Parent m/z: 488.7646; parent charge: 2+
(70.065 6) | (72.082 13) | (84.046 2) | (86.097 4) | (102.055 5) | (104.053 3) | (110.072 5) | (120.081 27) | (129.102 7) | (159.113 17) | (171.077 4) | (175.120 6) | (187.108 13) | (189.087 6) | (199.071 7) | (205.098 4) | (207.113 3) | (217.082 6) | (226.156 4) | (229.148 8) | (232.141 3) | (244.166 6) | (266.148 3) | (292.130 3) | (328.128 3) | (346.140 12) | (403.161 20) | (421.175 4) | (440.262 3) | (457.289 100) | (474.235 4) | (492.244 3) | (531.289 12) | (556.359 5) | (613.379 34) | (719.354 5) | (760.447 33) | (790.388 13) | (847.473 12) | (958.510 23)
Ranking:
  ESFGVPKGR (99%)
Mods: none | Precursor error: +0.9 ppm | Matched intensity: 72% | Bonds covered: 7 of 8 | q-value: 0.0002 | Taxon: Homo sapiens | Order not shown by the fragments: P6-K7
Interpreted peaks:
y1: 175.120
y2: 232.141
y4: 457.289
y4²⁺: 229.148
y5: 556.359
y6: 613.379
y7: 760.447
y8: 847.473
b2: 217.082
b4: 421.175
y4-NH3: 440.262
b2-H2O: 199.071
b3-H2O: 346.140
b4-H2O: 403.161
a1: 102.055
a2: 189.087
int. FG: 205.098
int. PK: 226.156
int. SFG: 292.130
Imm-P: 70.065
Imm-V: 72.082
Imm-E-H2O: 84.046
Imm-F: 120.081

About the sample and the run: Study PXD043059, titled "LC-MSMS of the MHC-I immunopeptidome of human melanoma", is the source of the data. The biological source of the sample is Homo sapiens. Sample details: extract: MHC class I immunoprecipitated peptides. Undigested sample; no protease applied. Data were collected on orbitrap.